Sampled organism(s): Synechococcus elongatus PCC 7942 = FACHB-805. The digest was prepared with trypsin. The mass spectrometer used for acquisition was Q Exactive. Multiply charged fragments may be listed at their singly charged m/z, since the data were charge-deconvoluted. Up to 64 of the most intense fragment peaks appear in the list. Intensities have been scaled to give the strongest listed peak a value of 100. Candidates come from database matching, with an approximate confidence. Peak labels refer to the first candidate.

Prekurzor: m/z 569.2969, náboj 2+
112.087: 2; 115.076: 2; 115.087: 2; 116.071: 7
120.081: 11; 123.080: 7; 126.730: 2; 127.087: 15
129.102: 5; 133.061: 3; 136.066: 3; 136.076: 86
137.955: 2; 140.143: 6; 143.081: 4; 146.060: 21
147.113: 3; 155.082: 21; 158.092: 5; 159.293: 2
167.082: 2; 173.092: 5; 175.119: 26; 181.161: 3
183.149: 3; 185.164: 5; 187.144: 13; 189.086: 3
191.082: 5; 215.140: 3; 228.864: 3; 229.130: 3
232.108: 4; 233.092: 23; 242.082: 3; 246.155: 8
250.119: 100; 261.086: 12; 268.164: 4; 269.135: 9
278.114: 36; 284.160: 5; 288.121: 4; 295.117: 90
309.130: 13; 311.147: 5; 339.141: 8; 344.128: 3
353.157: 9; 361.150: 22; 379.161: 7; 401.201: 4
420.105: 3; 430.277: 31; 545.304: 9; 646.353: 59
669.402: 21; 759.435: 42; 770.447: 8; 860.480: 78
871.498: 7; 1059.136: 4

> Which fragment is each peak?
{"175.119": "y1", "246.155": "y2", "430.277": "y4", "545.304": "y5", "646.353": "y6", "759.435": "y7", "860.480": "y8", "278.114": "b2", "379.161": "b3", "158.092": "y1-NH3", "229.130": "y2-NH3", "261.086": "b2-NH3", "361.150": "b3-H2O", "250.119": "a2", "187.144": "internal TI-CO", "215.140": "internal TI", "288.121": "internal TDA", "401.201": "internal ITDA", "112.087": "imm R-NH3", "136.076": "imm Y"}

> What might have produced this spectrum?
* NYTITDAIAR | 99%

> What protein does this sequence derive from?
Leucine--tRNA ligase (leuS, Q31LW9), residues 71 to 80; it is shared, with other genes numbering 1.

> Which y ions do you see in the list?
y1, y2, y4, y5, y6, y7 and y8.

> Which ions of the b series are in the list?
b2 and b3.